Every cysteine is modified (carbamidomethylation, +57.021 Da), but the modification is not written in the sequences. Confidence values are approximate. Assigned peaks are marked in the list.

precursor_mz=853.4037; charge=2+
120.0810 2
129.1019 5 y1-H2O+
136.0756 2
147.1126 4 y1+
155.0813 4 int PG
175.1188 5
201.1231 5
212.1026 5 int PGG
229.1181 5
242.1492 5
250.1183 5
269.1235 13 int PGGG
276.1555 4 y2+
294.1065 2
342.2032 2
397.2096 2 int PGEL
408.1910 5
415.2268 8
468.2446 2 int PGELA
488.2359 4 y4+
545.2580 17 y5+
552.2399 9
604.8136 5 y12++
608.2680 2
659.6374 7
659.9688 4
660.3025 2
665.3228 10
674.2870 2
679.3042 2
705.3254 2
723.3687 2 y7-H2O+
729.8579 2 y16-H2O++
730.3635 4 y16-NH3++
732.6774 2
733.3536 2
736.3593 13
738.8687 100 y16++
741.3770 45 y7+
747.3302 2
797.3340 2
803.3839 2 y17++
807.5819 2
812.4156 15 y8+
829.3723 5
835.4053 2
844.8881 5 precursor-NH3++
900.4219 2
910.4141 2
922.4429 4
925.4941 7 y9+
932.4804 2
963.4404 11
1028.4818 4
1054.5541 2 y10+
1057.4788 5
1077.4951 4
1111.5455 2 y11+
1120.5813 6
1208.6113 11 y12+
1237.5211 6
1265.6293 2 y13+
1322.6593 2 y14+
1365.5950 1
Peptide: [+43.0058]-GEPGGGPGELAPVGPDEK
Match confidence: high, 99%
Mods: carbamylation on the N-terminus
Calculated monoisotopic mass: 1704.7955 Da
Precursor mass error: -1.6 ppm
Protein: Forkhead box protein G1 (FOXG1, P55316)
Location: 128-145
Species: Homo sapiens
Precursor neutral mass: 1704.793 Da
Order taken from the database: P3-G4, P12-V13, P15-D16

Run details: The analysed material came from Homo sapiens. Experimental condition: strain: U2OS; treatment: hydroxyurea; time: 24 h; extract: His10-SUMO-2 conjugate purification (denaturing). The peptides come from proteins digested with trypsin. Fragmentation | HCD.